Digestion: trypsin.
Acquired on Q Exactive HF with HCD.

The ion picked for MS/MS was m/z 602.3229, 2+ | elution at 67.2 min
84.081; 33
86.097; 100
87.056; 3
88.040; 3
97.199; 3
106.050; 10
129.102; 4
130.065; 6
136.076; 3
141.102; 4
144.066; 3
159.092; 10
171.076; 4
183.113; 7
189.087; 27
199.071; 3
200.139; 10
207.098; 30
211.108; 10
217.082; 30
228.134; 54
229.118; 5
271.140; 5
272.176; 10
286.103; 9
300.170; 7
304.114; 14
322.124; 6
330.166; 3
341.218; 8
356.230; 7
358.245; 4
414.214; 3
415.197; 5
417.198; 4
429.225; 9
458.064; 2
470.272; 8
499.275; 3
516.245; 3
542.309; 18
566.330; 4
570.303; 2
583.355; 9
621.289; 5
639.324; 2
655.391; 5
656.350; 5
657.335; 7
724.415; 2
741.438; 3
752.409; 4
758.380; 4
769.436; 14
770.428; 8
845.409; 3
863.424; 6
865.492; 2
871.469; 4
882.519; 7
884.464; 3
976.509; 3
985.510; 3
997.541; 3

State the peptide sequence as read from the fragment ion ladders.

The precursor is at m/z 602.3229, its charge is 2+, and its neutral mass is 1202.631 Da.

y series from the C-terminal end, starting value H2O + H+ (19.018):
y1 106.050: +87.032 = S
y2 207.098: +101.048 = T
y3 322.124: +115.026 = D
y5 621.289: +299.165 = tentatively L/I + W, order unknown
y? 863.424: +242.135 = tentatively E + L/I, or K + N, order unknown
y? 976.509: +113.085 = L/I
Subtracting the last y ion from MH+: 227.13 = tentatively A + R, or L/I + N, or Q + V, order unknown

Beginning at a proton (1.007), read the b ions from the N-terminus:
b2 228.134: +227.127 = tentatively A + R, or L/I + N, or Q + V, order unknown
b3 341.218: +113.084 = L/I
b? 583.355: +242.137 = tentatively E + L/I, or K + N, order unknown
b? 769.436: +186.081 = W
b? 882.519: +113.083 = L/I
b? 997.541: +115.022 = D
Beyond the last b ion, up to the whole peptide (MH+, less water): 188.09 = tentatively S + T, order unknown

Reading, N- to C-terminus: [gap 227.127]L[gap 242.137]WLDTS (unresolved stretches are given as masses). Read L as L or I.

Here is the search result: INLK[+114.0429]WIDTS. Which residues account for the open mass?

IN weighs 227.127, for the gap of 227.127.
K[+114.0429] weighs 242.138, for the gap of 242.137.
Peptide mass: 1202.630 Da (calculated).

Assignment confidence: 99%
Explained peaks: {"imm(L/I)": 86.10, "imm(N)": 87.06, "y1-H2O+": 88.04, "y1+": 106.05, "imm(W)": 159.09, "y2-H2O+": 189.09, "int. DT-H2O": 199.07, "a2+": 200.14, "y2+": 207.10, "b2-NH3+": 211.11, "int. DT": 217.08, "b2+": 228.13, "int. ID": 229.12, "int. WI-CO": 272.18, "int. WI": 300.17, "y3-H2O+": 304.11, "y3+": 322.12, "int. IDT": 330.17, "b3+": 341.22, "int. LK[+114.0429]": 356.23, "int. WID": 415.20, "y4-H2O+": 417.20, "int. K[+114.0429]W": 429.23, "int. NLK[+114.0429]": 470.27, "b7++": 499.28, "int. WIDT": 516.25, "int. LK[+114.0429]W": 542.31, "b4-NH3+": 566.33, "b4+": 583.36, "y5+": 621.29, "int. LK[+114.0429]WI": 655.39, "int. NLK[+114.0429]W": 656.35, "int. K[+114.0429]WID": 657.34, "a5+": 741.44, "b5-NH3+": 752.41, "b5+": 769.44, "y6-H2O+": 845.41, "y6+": 863.42, "b6-NH3+": 865.49, "b6+": 882.52, "y7+": 976.51, "b7+": 997.54}